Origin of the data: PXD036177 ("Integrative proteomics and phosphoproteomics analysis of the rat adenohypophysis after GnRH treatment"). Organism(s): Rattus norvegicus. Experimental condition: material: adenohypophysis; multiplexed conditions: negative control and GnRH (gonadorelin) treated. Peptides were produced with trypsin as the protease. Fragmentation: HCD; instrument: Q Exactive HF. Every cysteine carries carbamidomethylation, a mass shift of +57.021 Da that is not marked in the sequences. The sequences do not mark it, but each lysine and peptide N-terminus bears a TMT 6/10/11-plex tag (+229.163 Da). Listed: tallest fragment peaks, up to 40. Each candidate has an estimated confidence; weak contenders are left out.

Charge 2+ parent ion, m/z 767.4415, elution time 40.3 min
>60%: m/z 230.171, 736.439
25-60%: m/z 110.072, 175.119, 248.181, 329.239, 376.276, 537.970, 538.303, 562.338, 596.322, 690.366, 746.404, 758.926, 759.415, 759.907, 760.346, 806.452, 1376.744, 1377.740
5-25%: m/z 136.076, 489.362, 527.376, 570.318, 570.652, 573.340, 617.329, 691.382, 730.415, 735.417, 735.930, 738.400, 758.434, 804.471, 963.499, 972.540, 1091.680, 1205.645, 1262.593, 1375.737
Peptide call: VCQILEGEK
Confidence in the match: 0.99
Modifications: only the fixed ones
Formula: C61[13C]8H118N14[15N]2O20S
Precursor mass error: +3.0 ppm
Bond coverage: 6 of 8
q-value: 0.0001
From protein: Insulin receptor (Insr, P15127)
Protein's organism: Rattus norvegicus
Precursor neutral mass: 1532.868 Da
Order not shown by the fragments: C2-Q3, G7-E8
Peak annotations: 376.276 (y1), 562.338 (y3), 691.382 (y4), 804.471 (y5), 1205.645 (y8), 329.239 (b1), 617.329 (b3), 730.415 (b4), 972.540 (b6), 758.434 (prec-H2O++), 758.926 (prec-NH3++), 230.171 (cleaved tag)